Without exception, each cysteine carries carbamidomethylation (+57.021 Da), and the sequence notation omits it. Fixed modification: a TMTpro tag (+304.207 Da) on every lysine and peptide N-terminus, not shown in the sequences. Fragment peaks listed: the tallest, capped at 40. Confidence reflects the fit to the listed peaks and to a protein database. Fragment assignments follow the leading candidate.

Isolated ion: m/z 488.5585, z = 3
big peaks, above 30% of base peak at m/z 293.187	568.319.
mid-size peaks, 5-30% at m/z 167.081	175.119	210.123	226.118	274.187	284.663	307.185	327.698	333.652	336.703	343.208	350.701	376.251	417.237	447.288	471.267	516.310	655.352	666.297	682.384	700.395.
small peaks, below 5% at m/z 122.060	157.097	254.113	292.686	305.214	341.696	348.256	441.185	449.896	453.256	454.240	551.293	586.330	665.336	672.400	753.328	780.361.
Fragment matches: y5-98 = 568.319; y5^2 = 333.652; b1 = 376.251; b3-98 = 516.310; y5 = 666.297; y5-98^2 = 284.663; y4-98 = 471.267; y6-98 = 655.352; b5-98 = 700.395; y2 = 274.187; b2 = 447.288; y1 = 175.119; y3-98 = 343.208; int PQ = 226.118; b5-18 = 780.361; a1 = 348.256; y6 = 753.328; y3 = 441.185; cleaved tag = 305.214
Putative peptide: AAS[Phospho]PSPQS[Phospho]VR (99%)
PTMs: phosphorylation on S3 and phosphorylation on S8; Chemical formula: C49[13C]7H97N15[15N]2O24P2; Mass error: -0.4 ppm; Matched intensity: 54%; Bonds covered: 7 of 9; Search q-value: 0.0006; Source protein: Serine/arginine repetitive matrix protein 1 (SRRM1, Q8IYB3); Neutral mass: 1462.654 Da; Residues whose order the peaks leave open: S3-P4, P6-Q7

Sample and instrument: Source species: Homo sapiens. SDS lysis, reduction/alkylation, methanol/chloroform precipitation, Lys-C/trypsin digestion, Fe-NTA phosphopeptide enrichment, TMTpro 18plex labelling, high-pH reversed-phase fractionation into 24 fractions, LC-MS/MS on Orbitrap Ascend. Sample conditions: run type: fraction series; extract: Fe-NTA phosphopeptide enrichment; fraction: 17. Digest: trypsin. MS2 spectra: HCD, acquired on Orbitrap Ascend.